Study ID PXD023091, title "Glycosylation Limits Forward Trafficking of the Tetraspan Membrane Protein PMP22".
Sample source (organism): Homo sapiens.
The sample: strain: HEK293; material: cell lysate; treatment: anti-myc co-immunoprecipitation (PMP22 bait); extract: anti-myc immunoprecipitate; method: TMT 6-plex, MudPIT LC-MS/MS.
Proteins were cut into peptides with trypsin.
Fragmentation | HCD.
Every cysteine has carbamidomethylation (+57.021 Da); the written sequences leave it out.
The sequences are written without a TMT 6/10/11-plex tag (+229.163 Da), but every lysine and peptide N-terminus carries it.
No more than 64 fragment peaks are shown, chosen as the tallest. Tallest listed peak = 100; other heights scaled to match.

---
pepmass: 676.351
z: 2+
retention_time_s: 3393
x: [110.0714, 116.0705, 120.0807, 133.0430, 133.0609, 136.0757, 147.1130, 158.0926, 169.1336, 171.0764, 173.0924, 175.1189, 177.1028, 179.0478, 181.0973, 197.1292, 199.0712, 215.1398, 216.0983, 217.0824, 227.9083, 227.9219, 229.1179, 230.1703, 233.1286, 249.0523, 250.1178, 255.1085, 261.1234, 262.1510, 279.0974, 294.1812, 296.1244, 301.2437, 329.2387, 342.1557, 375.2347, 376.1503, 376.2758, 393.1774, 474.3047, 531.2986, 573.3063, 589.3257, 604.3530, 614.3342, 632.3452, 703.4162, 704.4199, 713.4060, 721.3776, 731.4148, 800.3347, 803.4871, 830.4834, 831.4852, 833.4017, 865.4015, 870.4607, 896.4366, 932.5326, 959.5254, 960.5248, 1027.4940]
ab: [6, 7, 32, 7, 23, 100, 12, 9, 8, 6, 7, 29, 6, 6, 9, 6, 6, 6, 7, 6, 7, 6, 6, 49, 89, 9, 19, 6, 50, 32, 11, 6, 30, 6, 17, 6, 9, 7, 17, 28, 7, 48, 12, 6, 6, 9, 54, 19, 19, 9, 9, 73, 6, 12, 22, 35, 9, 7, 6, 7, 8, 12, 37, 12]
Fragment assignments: {"133.0609": "y1 +N", "296.1244": "y2 +Y", "393.1774": "y3 +P", "329.2387": "b1 +V", "531.2986": "b3 +SD", "632.3452": "b4 +T", "731.4148": "b5 +V", "830.4834": "b6 +V", "959.5254": "b7 +E", "279.0974": "y2-NH3", "376.1503": "y3-NH3", "614.3342": "b4-H2O", "713.4060": "b5-H2O", "301.2437": "a1", "604.3530": "a4", "703.4162": "a5", "136.0757": "immonium Y", "230.1703": "tag ion"}
Candidate peptides: {"VSDTVVEPYN": "99%"}
Monoisotopic mass: 1350.6870 Da
Matched intensity: 45%
Cleavages seen: 8 of 9
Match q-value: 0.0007
Specificity: one end was not made by the enzyme